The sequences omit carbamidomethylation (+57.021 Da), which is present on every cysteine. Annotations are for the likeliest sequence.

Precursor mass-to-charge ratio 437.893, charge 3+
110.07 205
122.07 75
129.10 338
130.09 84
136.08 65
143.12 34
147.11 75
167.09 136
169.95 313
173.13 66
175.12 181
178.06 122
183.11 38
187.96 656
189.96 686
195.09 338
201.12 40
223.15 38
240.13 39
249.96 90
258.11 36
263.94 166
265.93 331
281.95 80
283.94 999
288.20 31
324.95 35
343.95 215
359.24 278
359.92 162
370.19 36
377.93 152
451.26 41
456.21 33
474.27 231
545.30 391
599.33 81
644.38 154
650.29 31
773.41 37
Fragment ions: 175.12: y1 +R; 288.20: y2 +I; 359.24: y3 +A; 545.30: y5 +AD; 644.38: y6 +V; 773.41: y7 +E; 451.26: y8^2+ +K; 195.09: b2 +GH; 650.29: b6-H2O; 167.09: a2; 258.11: ADA internal; 110.07: imm. H
Top hit: GHSEKEVADAIR, high
Mods: none; Elemental formula: C54H90N18O20; Calculated mass: 1310.6579 Da; Intensity explained: 26%; Backbone bonds with an ion: 8 of 11; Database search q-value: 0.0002; Protein: 45 kDa calcium-binding protein (SDF4, Q9BRK5); Protein positions: 171-182; Observed mass: 1310.657 Da; Order taken from the database: G1-H2, S3-E4, A8-D9

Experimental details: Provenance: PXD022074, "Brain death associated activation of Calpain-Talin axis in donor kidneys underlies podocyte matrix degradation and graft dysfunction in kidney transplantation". Material from Homo sapiens was analysed. Sample details: run type: fraction series; material: kidney cortex biopsy, pooled; fraction: gel slice 14. The proteins underwent trypsin digestion. For these measurements the instrument was Q Exactive HF.